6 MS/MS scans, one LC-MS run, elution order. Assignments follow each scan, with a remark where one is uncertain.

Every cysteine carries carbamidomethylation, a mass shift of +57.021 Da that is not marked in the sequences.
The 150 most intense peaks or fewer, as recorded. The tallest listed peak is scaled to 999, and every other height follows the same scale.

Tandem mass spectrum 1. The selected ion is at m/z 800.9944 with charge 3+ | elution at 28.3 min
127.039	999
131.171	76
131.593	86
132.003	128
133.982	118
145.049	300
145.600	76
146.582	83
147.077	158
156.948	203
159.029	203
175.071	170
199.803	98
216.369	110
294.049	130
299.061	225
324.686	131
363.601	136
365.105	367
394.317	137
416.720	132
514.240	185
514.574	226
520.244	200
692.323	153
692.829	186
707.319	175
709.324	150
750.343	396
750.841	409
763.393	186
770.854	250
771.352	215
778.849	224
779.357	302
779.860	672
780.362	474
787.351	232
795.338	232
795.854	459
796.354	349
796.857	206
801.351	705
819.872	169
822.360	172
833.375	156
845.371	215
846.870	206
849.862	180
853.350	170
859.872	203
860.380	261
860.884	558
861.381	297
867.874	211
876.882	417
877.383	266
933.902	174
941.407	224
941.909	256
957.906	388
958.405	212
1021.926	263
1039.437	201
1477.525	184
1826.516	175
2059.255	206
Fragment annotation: -
Best hit: no reliable match

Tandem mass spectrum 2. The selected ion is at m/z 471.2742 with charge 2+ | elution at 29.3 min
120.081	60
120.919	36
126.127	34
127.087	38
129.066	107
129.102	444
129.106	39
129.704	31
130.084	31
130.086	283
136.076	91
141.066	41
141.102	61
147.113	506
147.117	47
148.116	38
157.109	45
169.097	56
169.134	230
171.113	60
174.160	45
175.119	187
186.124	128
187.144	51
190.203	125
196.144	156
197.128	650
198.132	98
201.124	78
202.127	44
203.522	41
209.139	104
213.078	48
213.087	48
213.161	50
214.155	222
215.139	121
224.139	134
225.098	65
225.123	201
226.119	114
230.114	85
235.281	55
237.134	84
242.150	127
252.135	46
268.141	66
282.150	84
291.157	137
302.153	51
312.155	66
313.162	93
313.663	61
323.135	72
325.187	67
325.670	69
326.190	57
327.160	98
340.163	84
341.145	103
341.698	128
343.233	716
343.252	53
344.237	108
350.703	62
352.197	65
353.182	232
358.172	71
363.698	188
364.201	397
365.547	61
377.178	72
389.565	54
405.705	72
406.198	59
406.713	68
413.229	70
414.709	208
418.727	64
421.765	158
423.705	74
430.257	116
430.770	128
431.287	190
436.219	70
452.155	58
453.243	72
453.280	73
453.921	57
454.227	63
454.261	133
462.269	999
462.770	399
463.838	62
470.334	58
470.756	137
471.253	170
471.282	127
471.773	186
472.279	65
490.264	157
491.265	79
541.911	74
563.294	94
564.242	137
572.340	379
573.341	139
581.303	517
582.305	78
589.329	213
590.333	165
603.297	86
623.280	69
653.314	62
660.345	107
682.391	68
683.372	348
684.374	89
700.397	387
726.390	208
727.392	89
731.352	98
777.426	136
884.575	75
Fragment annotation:
129.10 → y1-H2O+
130.09 → y1-NH3+
147.11 → y1+
148.12 → y1+ 13C
169.13 → int(PV-CO)
197.13 → int(PV)
198.13 → int(PV) 13C
214.16 → a2+
224.14 → b2-H2O+
225.12 → b2-NH3+
226.12 → int(QP)
230.11 → int(QT)
242.15 → b2+
325.19 → int(QPV)
340.16 → int(QTQ-H2O)
341.70 → y6-H2O++
343.23 → y3+
344.24 → y3+ 13C
350.70 → y6++
352.20 → b3-H2O+
353.18 → b3-NH3+
358.17 → int(QTQ)
453.24 → b4-H2O+
453.28 → y4-H2O+
454.23 → b4-NH3+
454.26 → y4-NH3+
462.27 → prec-H2O++
462.77 → prec-H2O++ 13C
471.25 → int(LQTQ)
572.34 → y5+
573.34 → y5+ 13C
581.30 → b5-H2O+
582.31 → b5-H2O+ 13C
682.39 → y6-H2O+
683.37 → y6-NH3+
684.37 → y6-NH3+ 13C
700.40 → y6+
777.43 → b7-H2O+
Best hit: QLQTQPVK (confidence 60%)

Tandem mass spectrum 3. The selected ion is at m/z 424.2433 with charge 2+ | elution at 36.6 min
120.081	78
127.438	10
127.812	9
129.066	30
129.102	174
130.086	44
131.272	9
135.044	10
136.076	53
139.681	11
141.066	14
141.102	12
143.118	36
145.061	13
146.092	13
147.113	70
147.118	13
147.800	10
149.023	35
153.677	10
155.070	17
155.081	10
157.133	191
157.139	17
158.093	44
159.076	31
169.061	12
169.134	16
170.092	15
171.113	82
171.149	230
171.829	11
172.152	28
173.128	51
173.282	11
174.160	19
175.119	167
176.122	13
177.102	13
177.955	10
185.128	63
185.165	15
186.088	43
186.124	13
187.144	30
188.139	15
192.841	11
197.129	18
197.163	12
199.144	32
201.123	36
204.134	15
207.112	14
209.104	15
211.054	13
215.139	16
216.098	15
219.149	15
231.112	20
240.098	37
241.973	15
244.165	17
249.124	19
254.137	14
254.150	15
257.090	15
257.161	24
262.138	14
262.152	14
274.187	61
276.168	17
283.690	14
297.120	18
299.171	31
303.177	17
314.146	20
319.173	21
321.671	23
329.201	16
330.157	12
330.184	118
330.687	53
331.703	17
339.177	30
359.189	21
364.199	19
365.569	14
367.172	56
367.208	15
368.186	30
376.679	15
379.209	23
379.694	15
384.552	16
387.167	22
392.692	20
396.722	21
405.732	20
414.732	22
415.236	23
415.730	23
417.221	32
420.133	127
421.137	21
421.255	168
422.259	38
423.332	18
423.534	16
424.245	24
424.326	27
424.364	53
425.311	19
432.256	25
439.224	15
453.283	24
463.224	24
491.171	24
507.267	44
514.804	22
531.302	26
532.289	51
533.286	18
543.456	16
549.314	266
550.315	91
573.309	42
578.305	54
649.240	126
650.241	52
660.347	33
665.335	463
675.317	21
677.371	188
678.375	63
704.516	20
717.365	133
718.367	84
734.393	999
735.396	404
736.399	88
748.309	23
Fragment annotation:
120.08 → immonium F
143.12 → a2+
158.09 → y1-NH3+
171.11 → b2+
175.12 → y1+
176.12 → y1+ 13C
186.09 → int(GQ)
257.16 → y2-NH3+
274.19 → y2+
299.17 → b3+
314.15 → int(GQQ)
359.19 → y6-NH3++
415.24 → prec-H2O++
415.73 → prec-NH3++
421.26 → y3+
422.26 → y3+ 13C
424.25 → prec++
531.30 → y4-H2O+
532.29 → y4-NH3+
549.31 → y4+
550.32 → y4+ 13C
660.35 → y5-NH3+
677.37 → y5+
678.38 → y5+ 13C
717.37 → y6-NH3+
718.37 → y6-NH3+ 13C
734.39 → y6+
735.40 → y6+ 13C
736.40 → y6+ 13C2
Best hit: IGQQFVR (confidence 95%)
Calculated monoisotopic mass: 846.4712 Da
From protein: NAD(P)-binding domain-containing protein (CAALFM_CR00090CA, A0A1D8PRL3)

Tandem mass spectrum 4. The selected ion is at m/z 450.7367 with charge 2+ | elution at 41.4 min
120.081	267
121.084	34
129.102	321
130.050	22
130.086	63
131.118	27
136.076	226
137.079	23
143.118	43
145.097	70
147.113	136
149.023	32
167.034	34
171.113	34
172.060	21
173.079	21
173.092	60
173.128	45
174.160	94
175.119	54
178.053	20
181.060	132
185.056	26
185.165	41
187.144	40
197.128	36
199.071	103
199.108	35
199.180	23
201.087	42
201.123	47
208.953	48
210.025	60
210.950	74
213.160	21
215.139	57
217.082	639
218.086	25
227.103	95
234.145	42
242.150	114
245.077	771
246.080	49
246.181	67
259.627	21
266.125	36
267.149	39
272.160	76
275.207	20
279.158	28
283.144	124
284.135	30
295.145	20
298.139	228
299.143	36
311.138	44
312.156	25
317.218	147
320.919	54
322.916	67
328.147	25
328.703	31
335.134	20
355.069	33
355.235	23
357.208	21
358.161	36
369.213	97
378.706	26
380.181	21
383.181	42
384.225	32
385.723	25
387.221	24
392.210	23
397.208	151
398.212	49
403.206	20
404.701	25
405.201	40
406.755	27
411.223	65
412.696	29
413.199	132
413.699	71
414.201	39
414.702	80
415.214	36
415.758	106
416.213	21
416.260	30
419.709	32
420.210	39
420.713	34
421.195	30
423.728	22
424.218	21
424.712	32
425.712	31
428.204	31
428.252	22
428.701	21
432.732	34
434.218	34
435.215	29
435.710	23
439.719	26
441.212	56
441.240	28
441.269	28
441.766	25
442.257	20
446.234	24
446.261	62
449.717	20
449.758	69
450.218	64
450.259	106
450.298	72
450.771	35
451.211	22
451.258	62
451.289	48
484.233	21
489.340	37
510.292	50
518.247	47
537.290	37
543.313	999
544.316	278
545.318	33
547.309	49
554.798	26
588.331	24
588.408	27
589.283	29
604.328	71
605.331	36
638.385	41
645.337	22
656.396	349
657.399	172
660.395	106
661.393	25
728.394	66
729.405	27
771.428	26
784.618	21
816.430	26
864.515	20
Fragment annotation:
129.10 → y1-H2O+
130.09 → y1-NH3+
143.12 → int(AV-CO)
147.11 → y1+
171.11 → int(AV)
173.09 → int(EA-CO)
199.11 → int(PE-CO)
201.09 → int(EA)
217.08 → a2+
218.09 → a2+ 13C
227.10 → int(PE)
245.08 → b2+
246.08 → b2+ 13C
246.18 → y2+
272.16 → y5++
298.14 → int(PEA)
299.14 → int(PEA) 13C
317.22 → y3+
328.70 → y6++
358.16 → b3+
397.21 → int(PEAV)
398.21 → int(PEAV) 13C
411.22 → int(LPEA)
428.25 → y4-H2O+
446.26 → y4+
543.31 → y5+
544.32 → y5+ 13C
545.32 → y5+ 13C2
638.39 → y6-H2O+
656.40 → y6+
657.40 → y6+ 13C
Best hit: DELPEAVK (confidence 95%)
Calculated monoisotopic mass: 899.4600 Da
From protein: Hsp90 cochaperone (STI1, A0A1D8PN90)

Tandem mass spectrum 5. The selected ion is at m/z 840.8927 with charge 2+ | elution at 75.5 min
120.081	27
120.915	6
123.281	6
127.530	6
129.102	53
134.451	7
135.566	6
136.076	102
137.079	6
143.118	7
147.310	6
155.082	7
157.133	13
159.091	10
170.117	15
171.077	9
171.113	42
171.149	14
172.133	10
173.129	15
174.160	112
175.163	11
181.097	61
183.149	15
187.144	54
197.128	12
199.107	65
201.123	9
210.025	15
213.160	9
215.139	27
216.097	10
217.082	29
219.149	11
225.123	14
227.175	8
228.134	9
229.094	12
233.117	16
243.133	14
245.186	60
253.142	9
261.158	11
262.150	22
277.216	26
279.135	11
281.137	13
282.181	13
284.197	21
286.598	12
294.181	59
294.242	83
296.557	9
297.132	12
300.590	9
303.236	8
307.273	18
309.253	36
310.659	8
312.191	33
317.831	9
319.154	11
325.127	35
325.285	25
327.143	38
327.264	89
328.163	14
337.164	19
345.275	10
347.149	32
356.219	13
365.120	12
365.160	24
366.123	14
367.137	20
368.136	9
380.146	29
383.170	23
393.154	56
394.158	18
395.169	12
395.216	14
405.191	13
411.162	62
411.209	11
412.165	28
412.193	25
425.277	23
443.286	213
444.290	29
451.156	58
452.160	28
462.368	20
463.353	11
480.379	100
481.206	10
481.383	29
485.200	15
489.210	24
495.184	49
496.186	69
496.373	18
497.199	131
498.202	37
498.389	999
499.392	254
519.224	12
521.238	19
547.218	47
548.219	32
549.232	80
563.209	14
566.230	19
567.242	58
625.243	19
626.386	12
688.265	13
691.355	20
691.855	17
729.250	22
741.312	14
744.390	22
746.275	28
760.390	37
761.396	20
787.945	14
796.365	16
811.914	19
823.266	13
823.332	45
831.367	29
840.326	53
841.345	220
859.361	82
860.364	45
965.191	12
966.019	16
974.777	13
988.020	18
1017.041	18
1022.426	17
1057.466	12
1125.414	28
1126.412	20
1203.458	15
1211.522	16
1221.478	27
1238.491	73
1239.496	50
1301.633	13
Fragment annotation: -
Best hit: not identified

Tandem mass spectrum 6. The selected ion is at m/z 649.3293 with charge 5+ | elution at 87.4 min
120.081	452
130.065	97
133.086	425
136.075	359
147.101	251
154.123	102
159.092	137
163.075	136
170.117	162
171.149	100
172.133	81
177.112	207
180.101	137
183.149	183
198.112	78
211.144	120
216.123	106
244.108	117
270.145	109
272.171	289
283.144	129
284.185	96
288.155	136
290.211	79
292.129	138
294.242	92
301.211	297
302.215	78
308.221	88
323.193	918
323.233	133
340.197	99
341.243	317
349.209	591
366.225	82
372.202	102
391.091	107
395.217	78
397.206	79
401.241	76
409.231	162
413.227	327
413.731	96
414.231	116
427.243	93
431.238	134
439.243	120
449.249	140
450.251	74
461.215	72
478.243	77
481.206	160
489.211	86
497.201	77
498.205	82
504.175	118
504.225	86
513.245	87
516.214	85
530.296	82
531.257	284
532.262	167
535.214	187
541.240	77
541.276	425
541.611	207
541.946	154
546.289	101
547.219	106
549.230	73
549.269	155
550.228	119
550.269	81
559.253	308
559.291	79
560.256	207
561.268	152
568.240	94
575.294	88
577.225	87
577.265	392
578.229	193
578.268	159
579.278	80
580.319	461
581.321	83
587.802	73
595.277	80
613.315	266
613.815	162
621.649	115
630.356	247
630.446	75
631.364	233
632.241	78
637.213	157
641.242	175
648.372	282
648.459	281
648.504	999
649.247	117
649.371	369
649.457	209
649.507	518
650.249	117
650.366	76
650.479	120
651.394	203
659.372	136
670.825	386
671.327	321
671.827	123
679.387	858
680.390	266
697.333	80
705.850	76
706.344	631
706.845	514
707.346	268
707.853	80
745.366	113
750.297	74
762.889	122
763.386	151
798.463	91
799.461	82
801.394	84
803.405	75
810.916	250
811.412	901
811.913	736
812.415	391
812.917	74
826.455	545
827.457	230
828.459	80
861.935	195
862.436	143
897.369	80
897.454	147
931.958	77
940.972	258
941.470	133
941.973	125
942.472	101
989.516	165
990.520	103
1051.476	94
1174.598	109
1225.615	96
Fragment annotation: -
Best hit: no peptide assigned

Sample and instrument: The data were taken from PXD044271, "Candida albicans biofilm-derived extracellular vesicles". The biological source of the sample is Candida albicans. Proteomic identification of proteins carried by extracellular vesicles isolated from 48-h biofilms of Candida albicans, used to study the vesicles' roles in caspofungin tolerance, biofilm detachment and proteolytic activity. The deposited run covers vesicles from strain SC5314. Biofilm EVs (20 µg protein) lysed in SDS with sonication, TCA precipitated, SP3 bead cleanup, DTT/IAA, Trypsin/Lys-C digestion; nanoLC (PepMap C18) coupled to Q Exactive, data-dependent MS/MS, Mascot search against Swiss-Prot Fungi. The sample: strain: SC5314; material: biofilm-derived extracellular vesicles; medium: RPMI 1640 with HEPES; time: 48 h biofilm growth. Cleavage enzyme: trypsin. Data were collected on Q Exactive HF.